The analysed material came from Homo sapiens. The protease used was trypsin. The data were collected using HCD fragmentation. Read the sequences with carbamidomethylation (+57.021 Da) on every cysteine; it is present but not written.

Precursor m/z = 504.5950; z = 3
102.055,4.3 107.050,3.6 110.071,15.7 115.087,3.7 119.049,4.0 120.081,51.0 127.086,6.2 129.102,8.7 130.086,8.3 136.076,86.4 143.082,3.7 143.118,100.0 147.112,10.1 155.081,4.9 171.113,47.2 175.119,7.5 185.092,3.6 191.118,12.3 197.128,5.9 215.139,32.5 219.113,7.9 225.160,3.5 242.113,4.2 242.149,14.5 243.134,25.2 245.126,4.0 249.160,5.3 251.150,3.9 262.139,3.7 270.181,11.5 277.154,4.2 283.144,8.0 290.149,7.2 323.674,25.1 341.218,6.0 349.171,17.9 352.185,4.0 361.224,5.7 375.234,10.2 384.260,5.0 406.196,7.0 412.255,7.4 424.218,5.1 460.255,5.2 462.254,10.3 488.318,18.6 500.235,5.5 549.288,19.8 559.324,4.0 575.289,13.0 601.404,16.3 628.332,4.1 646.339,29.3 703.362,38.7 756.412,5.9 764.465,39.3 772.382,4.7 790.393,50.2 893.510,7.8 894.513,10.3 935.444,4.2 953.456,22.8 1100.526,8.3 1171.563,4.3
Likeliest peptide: GIVAAFYSGPSLSDK
Certainty: 99%
Mods: none; Elemental formula: C69H106N16O22; Bonds covered: 13 of 14; Protein: Phosphatidylinositol-glycan-specific phospholipase D (GPLD1, P80108); Location: 545-559; Neutral mass: 1510.763 Da
Annotated peaks: int AA-CO (115.087); imm. F (120.081); int GP-CO (127.086); y1-H2O (129.102); y1-NH3 (130.086); imm. Y (136.076); int AA (143.082); a2 (143.118); y1 (147.112); int GP (155.081); b2 (171.113); int PS (185.092); int AF-CO (191.118); int AF (219.113); int SGP (242.113); int VAA (242.149); y2 (262.139); b3 (270.181); int AAF (290.149); y6++ (323.674); b4 (341.218); y3 (349.171); y7++ (352.185); a5 (384.260); b5 (412.255); y4 (462.254); int PSLSD (500.235); y5 (549.288); b6 (559.324); y6-H2O (628.332); y6 (646.339); y7 (703.362); y8-H2O (772.382); y8 (790.393); y9-H2O (935.444); y9 (953.456); y10 (1100.526); y11 (1171.563)